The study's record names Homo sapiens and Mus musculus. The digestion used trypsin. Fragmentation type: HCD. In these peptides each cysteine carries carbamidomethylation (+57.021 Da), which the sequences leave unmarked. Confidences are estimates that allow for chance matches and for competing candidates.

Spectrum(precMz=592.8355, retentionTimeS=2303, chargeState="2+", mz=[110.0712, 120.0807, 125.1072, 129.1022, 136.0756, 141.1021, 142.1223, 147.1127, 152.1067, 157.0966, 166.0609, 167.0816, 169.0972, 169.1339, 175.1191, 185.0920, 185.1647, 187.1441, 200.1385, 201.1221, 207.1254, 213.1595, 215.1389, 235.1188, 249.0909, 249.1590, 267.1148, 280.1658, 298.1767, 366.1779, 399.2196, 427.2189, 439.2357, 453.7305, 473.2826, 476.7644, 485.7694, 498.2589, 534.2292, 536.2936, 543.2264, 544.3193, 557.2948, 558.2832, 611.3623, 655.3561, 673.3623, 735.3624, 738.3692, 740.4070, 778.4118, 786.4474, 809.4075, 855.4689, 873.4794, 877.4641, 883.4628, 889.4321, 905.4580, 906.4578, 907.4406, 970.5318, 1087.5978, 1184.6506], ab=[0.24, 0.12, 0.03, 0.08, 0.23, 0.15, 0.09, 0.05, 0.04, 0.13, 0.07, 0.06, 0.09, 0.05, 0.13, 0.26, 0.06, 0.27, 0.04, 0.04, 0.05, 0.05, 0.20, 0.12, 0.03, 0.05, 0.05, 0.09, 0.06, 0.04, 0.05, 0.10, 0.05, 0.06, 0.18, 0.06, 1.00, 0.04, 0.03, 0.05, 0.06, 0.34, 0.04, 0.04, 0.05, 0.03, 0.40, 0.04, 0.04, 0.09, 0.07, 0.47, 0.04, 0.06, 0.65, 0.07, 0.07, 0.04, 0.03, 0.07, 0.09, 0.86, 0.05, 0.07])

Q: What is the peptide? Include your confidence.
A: LTPSLEAGLQR
Posterior probability: 99%

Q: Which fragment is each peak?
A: 175.1191 (y1), 473.2826 (y4), 544.3193 (y5), 673.3623 (y6), 786.4474 (y7), 873.4794 (y8), 970.5318 (y9), 485.7694 (y9^2+), 536.2936 (y10^2+), 215.1389 (b2), 399.2196 (b4), 655.3561 (y6-H2O), 855.4689 (y8-H2O), 476.7644 (y9-H2O^2+), 187.1441 (a2), 157.0966 (internal-PS-CO), 167.0816 (internal-PS-H2O), 185.0920 (internal-PS), 201.1221 (internal-SL), 280.1658 (internal-PSL-H2O), 298.1767 (internal-PSL), 427.2189 (internal-PSLE), 498.2589 (internal-PSLEA)